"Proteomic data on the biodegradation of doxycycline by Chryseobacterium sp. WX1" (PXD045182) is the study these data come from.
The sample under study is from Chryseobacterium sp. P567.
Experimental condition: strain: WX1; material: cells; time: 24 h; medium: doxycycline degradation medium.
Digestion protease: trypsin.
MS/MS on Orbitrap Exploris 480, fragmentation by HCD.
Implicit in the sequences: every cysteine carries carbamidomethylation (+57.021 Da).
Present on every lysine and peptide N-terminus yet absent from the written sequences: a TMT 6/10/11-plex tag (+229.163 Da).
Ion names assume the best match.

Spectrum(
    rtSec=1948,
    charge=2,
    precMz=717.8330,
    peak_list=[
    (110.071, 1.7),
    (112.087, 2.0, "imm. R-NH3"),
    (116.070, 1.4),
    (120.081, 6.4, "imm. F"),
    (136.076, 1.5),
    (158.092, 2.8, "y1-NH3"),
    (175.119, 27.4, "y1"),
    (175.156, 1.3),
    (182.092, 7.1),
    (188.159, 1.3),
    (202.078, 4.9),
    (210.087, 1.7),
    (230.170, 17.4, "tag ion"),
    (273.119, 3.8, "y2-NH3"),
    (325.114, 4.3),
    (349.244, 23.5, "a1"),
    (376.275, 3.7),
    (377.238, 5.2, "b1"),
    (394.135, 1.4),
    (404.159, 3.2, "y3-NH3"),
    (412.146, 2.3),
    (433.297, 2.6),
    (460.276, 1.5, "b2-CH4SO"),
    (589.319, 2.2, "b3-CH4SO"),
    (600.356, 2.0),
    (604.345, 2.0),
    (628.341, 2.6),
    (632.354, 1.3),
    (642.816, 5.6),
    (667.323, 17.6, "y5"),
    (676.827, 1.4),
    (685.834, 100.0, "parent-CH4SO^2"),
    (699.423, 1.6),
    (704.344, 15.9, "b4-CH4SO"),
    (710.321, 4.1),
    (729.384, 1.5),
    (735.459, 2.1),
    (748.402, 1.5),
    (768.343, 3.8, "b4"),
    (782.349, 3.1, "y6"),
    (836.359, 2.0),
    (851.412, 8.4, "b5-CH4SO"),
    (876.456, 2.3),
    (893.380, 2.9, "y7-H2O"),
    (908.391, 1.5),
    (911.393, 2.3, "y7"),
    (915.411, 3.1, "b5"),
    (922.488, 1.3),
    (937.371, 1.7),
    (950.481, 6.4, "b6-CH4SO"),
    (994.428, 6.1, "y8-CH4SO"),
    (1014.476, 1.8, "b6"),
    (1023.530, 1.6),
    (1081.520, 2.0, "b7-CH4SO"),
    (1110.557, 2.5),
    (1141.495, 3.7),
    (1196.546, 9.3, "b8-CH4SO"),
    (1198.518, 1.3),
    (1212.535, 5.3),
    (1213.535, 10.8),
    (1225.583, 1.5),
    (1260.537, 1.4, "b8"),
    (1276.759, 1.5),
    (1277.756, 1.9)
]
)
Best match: FM(+15.99)EDFVMDR (prob. 0.99)
Modified residues: oxidation on M2
Chemical formula: C60[13C]4H96N13[15N]O19S2
Mass error: -0.5 ppm
Bond coverage: 7 of 8
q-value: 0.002
Observed mass: 1433.651 Da
Residues the ladder does not order: M7-D8